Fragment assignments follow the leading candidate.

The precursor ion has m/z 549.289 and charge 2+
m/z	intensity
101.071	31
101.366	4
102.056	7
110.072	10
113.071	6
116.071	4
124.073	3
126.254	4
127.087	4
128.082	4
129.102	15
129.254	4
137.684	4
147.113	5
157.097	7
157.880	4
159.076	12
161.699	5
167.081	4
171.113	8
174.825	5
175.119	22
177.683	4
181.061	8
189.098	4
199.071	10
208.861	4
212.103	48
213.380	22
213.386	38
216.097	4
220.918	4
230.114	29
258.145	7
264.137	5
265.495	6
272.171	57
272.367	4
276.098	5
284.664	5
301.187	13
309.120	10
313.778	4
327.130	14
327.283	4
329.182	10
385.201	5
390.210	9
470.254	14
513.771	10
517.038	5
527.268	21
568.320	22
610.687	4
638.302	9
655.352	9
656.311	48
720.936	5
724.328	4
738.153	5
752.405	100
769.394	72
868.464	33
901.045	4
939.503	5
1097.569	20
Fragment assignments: 175.119 y1 +R, 390.210 y3 +TN, 527.268 y4 +H, 656.311 y5 +E, 769.394 y6 +I, 385.201 y6++, 868.464 y7 +V, 939.503 y8 +A, 470.254 y8++, 513.771 y9++ +S, 159.076 b2 +AS, 230.114 b3 +A, 329.182 b4 +V, 638.302 y5-H2O, 212.103 b3-H2O, 301.187 a4, 1097.569 precursor, 258.145 internal SAV, 102.056 imm E, 110.072 imm H
Possible sequences: {"ASAVIEHTNR": "99%"}
Modified residues: none | Formula: C45H76N16O16 | Intensity explained: 45% | Protein: Glutamine--fructose-6-phosphate aminotransferase [isomerizing] 1 (GFPT1, Q06210) | Protein positions: 281-290 | Precursor neutral mass: 1096.563 Da | Stretches of unproven order: T8-N9

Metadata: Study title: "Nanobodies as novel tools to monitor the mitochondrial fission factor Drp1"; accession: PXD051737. This sample is of Homo sapiens origin. Sample details: strain: U2OS; material: cell lysate pull-down (bound fraction); extract: nanotrap immunoprecipitation. The proteins had been digested by trypsin. Tandem mass spectra were obtained on Q Exactive HF. Multiply charged fragments may be listed at their singly charged m/z, since the data were charge-deconvoluted.